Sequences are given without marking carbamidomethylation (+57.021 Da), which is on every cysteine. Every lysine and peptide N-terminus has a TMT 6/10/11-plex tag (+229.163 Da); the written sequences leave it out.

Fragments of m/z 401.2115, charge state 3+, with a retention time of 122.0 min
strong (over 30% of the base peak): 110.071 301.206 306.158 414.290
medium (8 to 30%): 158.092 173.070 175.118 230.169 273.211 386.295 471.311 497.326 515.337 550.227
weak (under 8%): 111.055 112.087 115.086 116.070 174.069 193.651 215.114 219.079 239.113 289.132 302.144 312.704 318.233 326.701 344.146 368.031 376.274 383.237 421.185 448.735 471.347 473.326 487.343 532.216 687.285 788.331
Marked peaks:
175.118  y1
306.158  y2
421.185  y3
550.227  y4
687.285  y5
344.146  y5²⁺
788.331  y6
301.206  b1
414.290  b2
515.337  b3
326.701  b4²⁺
448.735  b6²⁺
158.092  y1-NH3
289.132  y2-NH3
532.216  y4-H2O
497.326  b3-H2O
273.211  a1
386.295  a2
487.343  a3
239.113  internal TH
110.071  immonium H
112.087  immonium R-NH3
230.169  cleaved tag
Proposed peptide: AITHEDMR (almost certain, 99%)
Modified residues: only the fixed ones
Molecular formula: C47[13C]4H85N14[15N]O16S
Mass error: +0.2 ppm
Share of listed intensity explained: 83%
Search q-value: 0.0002
Source protein: AAA+ ATPase domain-containing protein (CHLRE_16g685450v5, A0A2K3CUR8)
Species: Chlamydomonas reinhardtii
Precursor neutral mass: 1200.613 Da

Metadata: The sample was obtained from Chlamydomonas reinhardtii. Experimental condition: method: TMT 6-plex, Q Exactive Plus. The protein sample was treated with trypsin for digestion. Fragmented using HCD.